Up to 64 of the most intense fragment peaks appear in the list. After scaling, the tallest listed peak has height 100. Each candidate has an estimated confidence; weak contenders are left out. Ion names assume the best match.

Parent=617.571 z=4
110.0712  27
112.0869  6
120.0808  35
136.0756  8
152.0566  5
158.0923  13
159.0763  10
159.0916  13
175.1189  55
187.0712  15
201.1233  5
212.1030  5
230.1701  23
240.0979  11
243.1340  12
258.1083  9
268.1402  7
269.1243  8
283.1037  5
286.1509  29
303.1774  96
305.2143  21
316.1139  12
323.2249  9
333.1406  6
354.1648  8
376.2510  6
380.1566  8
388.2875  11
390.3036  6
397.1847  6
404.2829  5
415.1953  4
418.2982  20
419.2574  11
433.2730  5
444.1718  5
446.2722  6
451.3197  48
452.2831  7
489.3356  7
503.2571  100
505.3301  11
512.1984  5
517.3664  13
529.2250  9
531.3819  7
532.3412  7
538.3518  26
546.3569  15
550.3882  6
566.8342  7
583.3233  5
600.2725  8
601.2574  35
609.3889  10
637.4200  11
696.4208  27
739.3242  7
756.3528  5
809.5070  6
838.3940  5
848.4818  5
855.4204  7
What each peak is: y1 451.32; y2 538.35; y3 609.39; y4 696.42; y5 809.51; b5 529.23; b7 756.35; b8 855.42; b5-17 512.20; b7-17 739.32; b8-17 838.39; Imm-F 120.08; whole tag 305.21
Match: LGEDNINVVEGNEQFISASK[TMTpro] (90%)
Mods: a TMTpro tag on K20 | Elemental formula: C100[13C]7H172N26[15N]2O38 | Calculated monoisotopic mass: 2466.2563 Da | Share of listed intensity explained: 22% | Source protein: Serine protease 1 (PRSS1, P00760) | Taxon: Bos taurus | Precursor neutral mass: 2466.255 Da | Order not fixed by the main ion series: L1-N5, I6-N7, V9-F15

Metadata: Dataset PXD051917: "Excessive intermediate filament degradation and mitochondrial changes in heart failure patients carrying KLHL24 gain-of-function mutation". Taxonomy: Homo sapiens. The digesting enzyme was trypsin. The mass spectrometer used was Orbitrap Exploris 480, with HCD as the fragmentation method.